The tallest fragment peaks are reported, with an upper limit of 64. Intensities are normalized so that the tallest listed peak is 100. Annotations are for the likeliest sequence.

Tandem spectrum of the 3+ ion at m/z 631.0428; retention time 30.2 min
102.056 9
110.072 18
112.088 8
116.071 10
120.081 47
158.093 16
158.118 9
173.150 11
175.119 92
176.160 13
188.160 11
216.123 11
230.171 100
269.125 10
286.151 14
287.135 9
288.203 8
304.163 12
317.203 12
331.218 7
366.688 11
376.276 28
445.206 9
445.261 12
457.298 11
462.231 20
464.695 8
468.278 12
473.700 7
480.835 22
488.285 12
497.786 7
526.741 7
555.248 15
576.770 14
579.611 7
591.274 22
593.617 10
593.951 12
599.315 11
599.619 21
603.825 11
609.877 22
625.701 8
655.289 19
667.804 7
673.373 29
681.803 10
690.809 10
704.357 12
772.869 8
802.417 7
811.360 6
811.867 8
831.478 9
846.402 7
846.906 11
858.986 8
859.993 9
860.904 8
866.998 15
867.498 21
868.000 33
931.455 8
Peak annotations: [(376.276, "y1"), (480.835, "y4^2"), (609.877, "y6^2"), (317.203, "b1"), (445.261, "b2"), (673.373, "b4"), (802.417, "b5"), (931.455, "b6"), (102.056, "imm E"), (230.171, "tag ion")]
Shortlist:
1. (tmt)-SQLDEENLK(tmt)K(tmt) (confidence 90%)
PTMs: a TMT 6/10/11-plex tag on the N-terminus, a TMT 6/10/11-plex tag on K9 and a TMT 6/10/11-plex tag on K10; Formula: C74[13C]12H146N17[15N]3O26; Monoisotopic mass: 1890.1031 Da; Explained intensity: 25%; Bond coverage: 6 of 9; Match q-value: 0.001; From protein: Serine/threonine-protein kinase SIK3 (Sik3, Q6P4S6); Observed mass: 1890.107 Da; Stretches of unproven order: L3-D4, N7-K9

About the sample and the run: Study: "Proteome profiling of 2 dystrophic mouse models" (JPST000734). The sample was obtained from Mus musculus. The sample: strain: C57BL/6 background; material: tibialis anterior muscle; health: mixed: healthy and Duchenne muscular dystrophy models; time: 80 weeks of age; multiplexed genotypes: wild type, mdx, mdx52 (3 mice each); fraction: IEF fraction 69. Digestion of the proteins employed trypsin. Which instrument and fragmentation? Q Exactive and HCD.